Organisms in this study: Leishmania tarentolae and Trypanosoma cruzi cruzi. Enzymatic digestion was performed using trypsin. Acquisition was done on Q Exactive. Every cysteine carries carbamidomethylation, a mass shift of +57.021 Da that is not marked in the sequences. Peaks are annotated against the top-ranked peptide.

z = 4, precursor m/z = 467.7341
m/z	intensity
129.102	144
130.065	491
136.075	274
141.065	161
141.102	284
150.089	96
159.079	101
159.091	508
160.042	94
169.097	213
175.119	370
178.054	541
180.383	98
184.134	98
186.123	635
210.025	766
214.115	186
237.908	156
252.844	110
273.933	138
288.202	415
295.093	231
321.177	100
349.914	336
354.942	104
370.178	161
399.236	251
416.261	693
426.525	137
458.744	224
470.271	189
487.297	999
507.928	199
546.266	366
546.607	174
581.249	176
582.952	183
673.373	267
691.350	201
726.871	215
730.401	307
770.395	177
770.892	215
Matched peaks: 159.091 [imm(W)]; 175.119 [y1]; 186.123 [a2]; 214.115 [b2]; 288.202 [y2]; 399.236 [y3-NH3]; 416.261 [y3]; 470.271 [y4-NH3]; 487.297 [y4]; 673.373 [y5]; 691.350 [y12^2+]; 726.871 [y13^2+]; 730.401 [y6]; 770.395 [y14^2+]; 770.892 [y14^2+ isotope]
Call: NVDSAAREHGTGWAQLR
Posterior probability: 99%
Elemental formula: C78H122N28O26
Precursor error: -0.6 ppm
Intensity explained: 48%
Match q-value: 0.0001
Precursor neutral mass: 1866.907 Da
Order taken from the database: N1-V2, A6-T11